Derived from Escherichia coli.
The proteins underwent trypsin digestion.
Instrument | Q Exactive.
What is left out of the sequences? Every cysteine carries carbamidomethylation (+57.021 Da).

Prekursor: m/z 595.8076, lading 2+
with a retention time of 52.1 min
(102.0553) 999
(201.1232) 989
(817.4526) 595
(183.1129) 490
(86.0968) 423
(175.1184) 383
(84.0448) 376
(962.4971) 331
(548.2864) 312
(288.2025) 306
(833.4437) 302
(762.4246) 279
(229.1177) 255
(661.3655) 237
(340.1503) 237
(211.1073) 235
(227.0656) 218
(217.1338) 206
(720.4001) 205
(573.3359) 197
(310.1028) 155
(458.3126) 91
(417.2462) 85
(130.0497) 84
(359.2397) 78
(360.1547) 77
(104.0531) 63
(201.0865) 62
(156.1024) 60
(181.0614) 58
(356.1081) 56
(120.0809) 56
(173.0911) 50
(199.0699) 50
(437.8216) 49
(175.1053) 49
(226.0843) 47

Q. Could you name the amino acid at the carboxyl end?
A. Arginine [R].

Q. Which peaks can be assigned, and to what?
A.
175.1184,y1 +R
288.2025,y2 +L
417.2462,y3 +E
548.2864,y4 +M
661.3655,y5 +L
762.4246,y6 +T
833.4437,y7 +A
962.4971,y8 +E
229.1177,b2 +EV
211.1073,b2-H2O
340.1503,b3-H2O
102.0553,a1
201.1232,a2
173.0911,internal AT
201.0865,internal EA
84.0448,Imm-E-H2O
86.0968,Imm-L/I
104.0531,Imm-M

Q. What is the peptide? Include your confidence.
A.
- EVEATLMELR: 99%

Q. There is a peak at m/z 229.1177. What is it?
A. The peak at m/z 229.1177 is b2: the first 2 residues (EV), charge 1+.

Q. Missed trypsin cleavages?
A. Missed sites: 0.

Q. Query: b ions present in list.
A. b2.

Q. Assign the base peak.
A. m/z 102.0553 is due to a1, that is, the first residue (E), charge 1+, minus CO.